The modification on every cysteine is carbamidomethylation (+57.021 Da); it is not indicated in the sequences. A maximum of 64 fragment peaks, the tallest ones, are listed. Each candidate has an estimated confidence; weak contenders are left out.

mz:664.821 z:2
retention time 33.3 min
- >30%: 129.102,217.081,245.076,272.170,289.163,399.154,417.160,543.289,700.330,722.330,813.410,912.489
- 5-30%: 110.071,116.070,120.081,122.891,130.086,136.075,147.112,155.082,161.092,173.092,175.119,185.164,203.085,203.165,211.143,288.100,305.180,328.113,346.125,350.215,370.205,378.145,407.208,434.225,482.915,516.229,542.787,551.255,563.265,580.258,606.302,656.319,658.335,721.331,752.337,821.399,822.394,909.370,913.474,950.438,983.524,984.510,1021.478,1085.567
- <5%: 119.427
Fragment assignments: y7 at 813.410, y6 at 700.330, b4-H2O at 399.154, b2 at 245.076, y8 at 912.489, a2 at 217.081, b4 at 417.160, y1-H2O at 129.102, b3-H2O at 328.113, b3 at 346.125, y9 at 983.524, y1 at 147.112, b5 at 516.229, y1-NH3 at 130.086, y5 at 563.265, y10^2 at 542.787, imm H at 110.071, internal-VLH at 350.215, y3 at 305.180, y4 at 434.225, internal-TA at 173.092, y7^2 at 407.208, internal-TA-H2O at 155.082
Sequences that fit:
1) DETAVLHEEASK	0.99
Mods: none; Chemical formula: C55H89N15O23; Theoretical neutral mass: 1327.6256 Da; From protein: Coiled-coil domain-containing protein 107 (CCDC107, Q8WV48); Taxon: Homo sapiens; Observed mass: 1327.627 Da; Order not shown by the fragments: D1-E2, A10-S11

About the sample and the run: The biological source of the sample is Homo sapiens. Enzyme: trypsin. The spectra were recorded with HCD fragmentation.